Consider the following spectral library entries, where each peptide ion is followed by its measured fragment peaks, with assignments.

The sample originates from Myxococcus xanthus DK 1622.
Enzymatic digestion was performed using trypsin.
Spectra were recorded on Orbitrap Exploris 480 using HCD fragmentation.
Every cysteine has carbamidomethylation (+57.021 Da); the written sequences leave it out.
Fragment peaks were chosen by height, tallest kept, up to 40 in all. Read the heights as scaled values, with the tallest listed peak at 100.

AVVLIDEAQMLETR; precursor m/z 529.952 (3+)
[260.198,6]
[265.120,6]
[270.182,17] "b3"
[274.160,8]
[276.168,21] "y2"
[280.142,6]
[293.115,10]
[297.127,36]
[302.154,29]
[316.157,6]
[331.236,10]
[338.183,7]
[383.269,8] "b4"
[387.189,9]
[405.209,20] "y3"
[484.330,6]
[500.273,11]
[518.293,33] "y4"
[537.243,11]
[559.344,8]
[613.365,10]
[622.330,8]
[646.380,66]
[649.335,38] "y5"
[650.329,70]
[653.324,6]
[726.454,10]
[740.428,6] "b7"
[759.462,100]
[763.411,59]
[766.418,10]
[777.394,23] "y6"
[798.436,7]
[848.433,10] "y7"
[872.541,20]
[910.483,11]
[929.568,73]
[977.474,6] "y8"
[1092.497,19] "y9"
[1205.600,6] "y10"
Conf.: high

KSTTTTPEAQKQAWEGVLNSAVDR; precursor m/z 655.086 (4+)
[273.119,6] "y2-NH3"
[290.145,7] "y2"
[378.704,7] "y7-H2O++"
[379.198,7] "y7-NH3++"
[387.709,7] "y7++"
[389.215,23] "y3"
[460.252,26] "y4"
[472.238,14]
[519.280,6] "b5"
[547.284,43] "y5"
[560.279,28]
[602.312,10] "b6-H2O"
[620.325,29] "b6"
[643.319,13] "y6-H2O"
[644.302,21] "y6-NH3"
[659.350,13]
[661.327,100] "y6"
[686.856,15] "b13++"
[756.400,6] "y7-H2O"
[757.386,19] "y7-NH3"
[774.411,52] "y7"
[779.895,14] "b14++"
[822.411,11]
[844.421,9] "b15++"
[846.424,13] "b8"
[863.930,7] "b16-H2O++"
[864.423,10] "b16-NH3++"
[872.930,51] "b16++"
[908.464,8]
[910.462,13]
[913.467,9] "y9-NH3"
[913.955,7] "b17-NH3++"
[922.464,32] "b17++"
[930.501,13] "y9"
[943.473,6]
[979.506,7]
[1023.536,6]
[1045.520,9] "b10"
[1125.529,8]
[1224.598,7]
Conf.: high

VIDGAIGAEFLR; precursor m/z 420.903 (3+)
[254.152,10]
[254.653,25]
[271.176,6] "y2-NH3"
[272.167,7]
[286.141,6] "IDG internal"
[288.205,18] "y2"
[306.160,28]
[312.180,7]
[315.167,7]
[327.701,12]
[329.181,11]
[334.155,11]
[339.175,7]
[341.134,7]
[343.161,26]
[357.173,23]
[363.220,18]
[385.206,6] "b4"
[387.270,8]
[391.221,19]
[391.718,10]
[403.186,20]
[412.760,8]
[428.252,8] "a5"
[435.272,52] "y3"
[456.249,19] "b5"
[472.288,42]
[508.300,100]
[513.271,8]
[546.307,12] "y4-H2O"
[564.314,60] "y4"
[571.356,13]
[581.340,7]
[615.383,10]
[635.346,21] "y5"
[672.401,47]
[692.375,75] "y6"
[693.370,28]
[743.444,21]
[805.458,8] "y7"
Conf.: high

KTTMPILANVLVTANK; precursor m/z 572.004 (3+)
[261.156,25] "y2"
[303.178,22]
[327.205,20] "NVL internal"
[328.170,40]
[330.170,42]
[332.193,22] "y3"
[367.717,20]
[376.166,19]
[433.239,44] "y4"
[434.222,43]
[443.254,52]
[462.245,26] "b4"
[502.292,30]
[532.313,65] "y5"
[541.285,28] "b5-H2O"
[547.304,25]
[587.362,64]
[645.396,98] "y6"
[670.337,40]
[672.373,50] "b6"
[673.390,23]
[720.916,25]
[734.419,31] "y14-NH3++"
[735.378,21]
[744.463,23] "y7"
[751.396,35]
[752.385,24]
[783.412,64]
[785.462,41] "b7"
[791.449,100]
[822.469,23]
[832.413,38]
[856.490,21] "b8"
[858.500,30] "y8"
[904.530,20]
[932.475,20]
[961.519,33]
[970.549,47] "b9"
[1069.606,21] "b10"
[1142.591,63]
Conf.: high